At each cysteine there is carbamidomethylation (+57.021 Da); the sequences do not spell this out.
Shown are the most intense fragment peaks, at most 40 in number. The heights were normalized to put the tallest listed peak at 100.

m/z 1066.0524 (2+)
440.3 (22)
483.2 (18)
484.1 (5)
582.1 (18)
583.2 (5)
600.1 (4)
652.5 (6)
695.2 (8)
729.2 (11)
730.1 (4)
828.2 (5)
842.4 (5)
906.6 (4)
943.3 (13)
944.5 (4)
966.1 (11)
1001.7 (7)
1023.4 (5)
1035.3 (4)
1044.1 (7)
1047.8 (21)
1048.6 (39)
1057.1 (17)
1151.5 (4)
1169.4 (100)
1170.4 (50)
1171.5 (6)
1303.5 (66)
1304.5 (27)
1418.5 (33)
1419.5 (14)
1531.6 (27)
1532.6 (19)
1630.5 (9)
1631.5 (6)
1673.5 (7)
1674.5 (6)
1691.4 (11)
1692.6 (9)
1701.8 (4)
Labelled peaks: y(4)+ (440.3), y(7)+ +SSD (729.2), y(8)+ +L (842.4), y(9)+ +T (943.3), y(11)+ +PE (1169.4), y(12)+ +K(+6) (1303.5), y(12)++ (652.5), y(13)+ +D (1418.5), y(14)+ +L (1531.6), y(15)+ +V (1630.5), y(16)+ +A (1701.8), y(18)++ +TQ (966.1), y(19)++ +A (1001.7), b(6)+ (600.1), b(8)+ +LD (828.2), b(16)+ (1691.4), y(11)-H2O+ (1151.5), b(5)-H2O+ (483.2), b(6)-H2O+ (582.1), b(7)-H2O+ (695.2), b(16)-H2O+ (1673.5), precursor-H2O++ (1057.1), y(7)+ 13C (730.1), y(11)+ 13C (1170.4), y(12)+ 13C (1304.5), y(13)+ 13C (1419.5), y(14)+ 13C (1532.6), y(15)+ 13C (1631.5), b(16)+ 13C (1692.6)
Peptide candidates:
* EATQAVLDK(+6)PETLSSDASTR(+6) (prob. 99%)
Chemical formula: C75[13C]12H147N25O36; Calculated monoisotopic mass: 2130.0843 Da; Precursor error: +2.8 ppm; Cleavages seen: 12 of 19; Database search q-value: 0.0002; Source protein: Very long-chain specific acyl-CoA dehydrogenase, mitochondrial (Acadvl, P50544); Precursor neutral mass: 2130.090 Da; Residues the ladder does not order: T3-Q4, P10-E11, S14-D16, A17-R20

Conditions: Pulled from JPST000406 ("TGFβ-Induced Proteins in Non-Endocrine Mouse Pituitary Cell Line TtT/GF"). Sample source (organism): Mus musculus. Sample conditions: strain: TtT/GF; material: cultured cells; silac mix: vehicle (light) and TGFβ (heavy); fraction: fraction 2. Protein cleavage by trypsin. Spectra from LTQ Orbitrap. MS2 resolution: low (0.5 m/z tolerance).